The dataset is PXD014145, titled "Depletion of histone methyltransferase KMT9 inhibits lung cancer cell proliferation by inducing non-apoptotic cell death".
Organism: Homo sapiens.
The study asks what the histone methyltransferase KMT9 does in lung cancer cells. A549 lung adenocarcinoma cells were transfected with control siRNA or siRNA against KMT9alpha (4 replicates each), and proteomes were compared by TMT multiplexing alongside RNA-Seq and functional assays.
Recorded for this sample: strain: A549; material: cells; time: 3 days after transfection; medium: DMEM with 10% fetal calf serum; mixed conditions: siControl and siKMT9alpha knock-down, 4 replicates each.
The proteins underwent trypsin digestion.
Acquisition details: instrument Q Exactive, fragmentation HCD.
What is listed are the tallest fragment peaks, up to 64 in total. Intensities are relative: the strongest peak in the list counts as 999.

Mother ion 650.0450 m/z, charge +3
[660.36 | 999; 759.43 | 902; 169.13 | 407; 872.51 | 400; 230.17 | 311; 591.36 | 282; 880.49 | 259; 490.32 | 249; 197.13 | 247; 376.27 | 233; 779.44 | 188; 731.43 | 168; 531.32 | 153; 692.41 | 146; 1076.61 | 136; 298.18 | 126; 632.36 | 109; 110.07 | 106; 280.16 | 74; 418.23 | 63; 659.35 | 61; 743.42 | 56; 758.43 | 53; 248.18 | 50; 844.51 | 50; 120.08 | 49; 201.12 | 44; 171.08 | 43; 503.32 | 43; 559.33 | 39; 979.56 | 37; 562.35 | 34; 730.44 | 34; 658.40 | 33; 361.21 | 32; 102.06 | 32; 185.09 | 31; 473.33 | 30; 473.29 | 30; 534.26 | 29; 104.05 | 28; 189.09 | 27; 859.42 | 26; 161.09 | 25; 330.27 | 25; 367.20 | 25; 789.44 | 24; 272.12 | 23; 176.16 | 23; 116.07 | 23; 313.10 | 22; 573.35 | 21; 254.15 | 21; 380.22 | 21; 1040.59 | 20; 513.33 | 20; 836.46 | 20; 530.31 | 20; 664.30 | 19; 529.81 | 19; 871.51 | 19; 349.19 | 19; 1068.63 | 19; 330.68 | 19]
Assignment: [+229.1629]-MGLEVIPVTSTTNK[+229.1629] (very high, 99%)
PTMs: a TMT 6/10/11-plex tag on the N-terminus and a TMT 6/10/11-plex tag on K14
Formula: C80[13C]8H152N18[15N]2O26S
Calculated monoisotopic mass: 1947.1116 Da
Share of listed intensity explained: 86%
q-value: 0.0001
Protein match: Pre-mRNA 3'-end-processing factor FIP1 (FIP1L1, Q6UN15)
Protein positions: 197-210
Organism: Homo sapiens
Measured neutral mass: 1947.113 Da
Order not fixed by the main ion series: none
Interpreted peaks:
[660.36 | 999 "b4"; 759.43 | 902 "b5"; 169.13 | 407 "int(PV-28)"; 872.51 | 400 "b6"; 230.17 | 311 "intact tag"; 591.36 | 282 "y3"; 880.49 | 259 "y6"; 490.32 | 249 "y2"; 197.13 | 247 "int(PV)"; 376.27 | 233 "y1"; 779.44 | 188 "y5"; 731.43 | 168 "a5"; 531.32 | 153 "b3"; 692.41 | 146 "y4"; 1076.61 | 136 "y8"; 298.18 | 126 "int(PVT)"; 632.36 | 109 "a4"; 110.07 | 106 "none"; 280.16 | 74 "int(PVT-18)"; 418.23 | 63 "b2"; 659.35 | 61 "none"; 743.42 | 56 "none"; 758.43 | 53 "none"; 248.18 | 50 "none"; 844.51 | 50 "a6"; 120.08 | 49 "none"; 201.12 | 44 "int(VT)"; 171.08 | 43 "int(TS-18)"; 503.32 | 43 "a3"; 559.33 | 39 "none"; 979.56 | 37 "y7"; 562.35 | 34 "none"; 730.44 | 34 "none"; 658.40 | 33 "none"; 361.21 | 32 "b1"; 102.06 | 32 "immonium E"; 185.09 | 31 "none"; 473.33 | 30 "none"; 473.29 | 30 "y2-17"; 534.26 | 29 "none"; 104.05 | 28 "immonium M"; 189.09 | 27 "int(TS)"; 859.42 | 26 "none"; 161.09 | 25 "int(TS-28)"; 330.27 | 25 "none"; 367.20 | 25 "none"; 789.44 | 24 "none"; 272.12 | 23 "none"; 176.16 | 23 "none"; 116.07 | 23 "none"; 313.10 | 22 "none"; 573.35 | 21 "y3-18"; 254.15 | 21 "none"; 380.22 | 21 "none"; 1040.59 | 20 "none"; 513.33 | 20 "none"; 836.46 | 20 "none"; 530.31 | 20 "y8-18^2+ M+1"; 664.30 | 19 "none"; 529.81 | 19 "y8-18^2+"; 871.51 | 19 "none"; 349.19 | 19 "none"; 1068.63 | 19 "b8"; 330.68 | 19 "none"]